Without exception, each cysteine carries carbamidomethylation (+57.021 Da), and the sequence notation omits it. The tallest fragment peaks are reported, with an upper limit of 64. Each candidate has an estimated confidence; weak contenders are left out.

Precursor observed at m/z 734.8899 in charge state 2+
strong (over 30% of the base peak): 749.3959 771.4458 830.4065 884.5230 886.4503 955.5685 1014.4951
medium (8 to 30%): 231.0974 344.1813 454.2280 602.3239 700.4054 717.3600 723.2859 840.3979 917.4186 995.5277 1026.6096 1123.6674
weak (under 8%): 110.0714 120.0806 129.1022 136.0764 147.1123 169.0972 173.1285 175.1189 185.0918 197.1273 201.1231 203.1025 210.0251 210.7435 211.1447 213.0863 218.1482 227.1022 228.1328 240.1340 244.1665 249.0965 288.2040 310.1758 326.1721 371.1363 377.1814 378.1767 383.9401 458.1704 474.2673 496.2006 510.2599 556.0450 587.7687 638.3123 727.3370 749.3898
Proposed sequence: ETDPAAIAQQGVLR 99%
PTMs: none
Calculated monoisotopic mass: 1467.7682 Da
Precursor mass error: -2.0 ppm
Share of listed intensity explained: 35%
Cleavages seen: 9 of 13
Taxon: Chlamydomonas reinhardtii
What each peak is:
y1: 175.1189
a2: 203.1025
b2-H2O: 213.0863
b2: 231.0974
PAA internal: 240.1340
y2: 288.2040
b5-H2O: 496.2006
y6: 700.4054
y7: 771.4458
y8: 884.5230
y9: 955.5685
y10: 1026.6096
y11: 1123.6674

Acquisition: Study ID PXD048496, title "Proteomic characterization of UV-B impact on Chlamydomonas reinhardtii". Sample species: Chlamydomonas reinhardtii. Sample conditions: material: cells, membrane-enriched pellet; treatment: control (UV-B blocked); time: 16 h; medium: High Salt Medium. The digesting enzyme was trypsin. Analysis was carried out on Q Exactive HF.